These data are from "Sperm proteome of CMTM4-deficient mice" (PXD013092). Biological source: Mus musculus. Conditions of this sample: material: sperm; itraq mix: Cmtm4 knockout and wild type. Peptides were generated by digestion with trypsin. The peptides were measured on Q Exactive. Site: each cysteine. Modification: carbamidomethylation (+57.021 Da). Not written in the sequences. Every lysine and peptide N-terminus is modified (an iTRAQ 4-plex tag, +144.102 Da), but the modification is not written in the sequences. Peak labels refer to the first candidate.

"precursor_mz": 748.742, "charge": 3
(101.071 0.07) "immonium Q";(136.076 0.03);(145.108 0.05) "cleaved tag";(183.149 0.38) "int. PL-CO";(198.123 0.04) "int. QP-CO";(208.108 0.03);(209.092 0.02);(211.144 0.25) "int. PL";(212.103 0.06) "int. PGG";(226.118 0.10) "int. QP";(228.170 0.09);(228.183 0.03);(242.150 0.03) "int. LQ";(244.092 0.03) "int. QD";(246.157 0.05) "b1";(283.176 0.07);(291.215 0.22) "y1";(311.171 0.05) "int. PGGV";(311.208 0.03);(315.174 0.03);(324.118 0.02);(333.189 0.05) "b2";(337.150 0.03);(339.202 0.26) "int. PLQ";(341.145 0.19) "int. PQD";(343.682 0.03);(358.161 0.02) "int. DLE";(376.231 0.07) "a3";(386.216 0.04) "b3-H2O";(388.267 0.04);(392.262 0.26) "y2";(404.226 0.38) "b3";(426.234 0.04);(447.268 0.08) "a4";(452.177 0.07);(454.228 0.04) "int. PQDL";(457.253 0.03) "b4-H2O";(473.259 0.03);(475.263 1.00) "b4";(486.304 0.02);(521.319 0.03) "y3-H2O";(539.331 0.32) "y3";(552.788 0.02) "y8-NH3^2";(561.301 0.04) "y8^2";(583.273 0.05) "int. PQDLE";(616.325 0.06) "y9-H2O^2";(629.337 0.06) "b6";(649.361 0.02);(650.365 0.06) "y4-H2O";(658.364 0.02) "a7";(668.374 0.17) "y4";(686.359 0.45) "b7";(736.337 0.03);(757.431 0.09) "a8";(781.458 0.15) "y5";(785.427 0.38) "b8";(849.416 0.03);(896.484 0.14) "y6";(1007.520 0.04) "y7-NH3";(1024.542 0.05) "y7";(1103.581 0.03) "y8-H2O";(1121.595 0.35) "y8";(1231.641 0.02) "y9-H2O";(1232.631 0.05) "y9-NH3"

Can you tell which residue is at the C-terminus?
The residue is lysine (K).

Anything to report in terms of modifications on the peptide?
No modifications to list.

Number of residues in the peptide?
It has 19 residues.

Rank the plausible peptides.
TSAAPGGVPLQPQDLEFTK
Conf.: 0.99

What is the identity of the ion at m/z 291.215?
The ion at m/z 291.215 is y1, corresponding to the last residue (K), charge 1+.

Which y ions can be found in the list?
y1, y2, y3, y4, y5, y6, y7 and y8.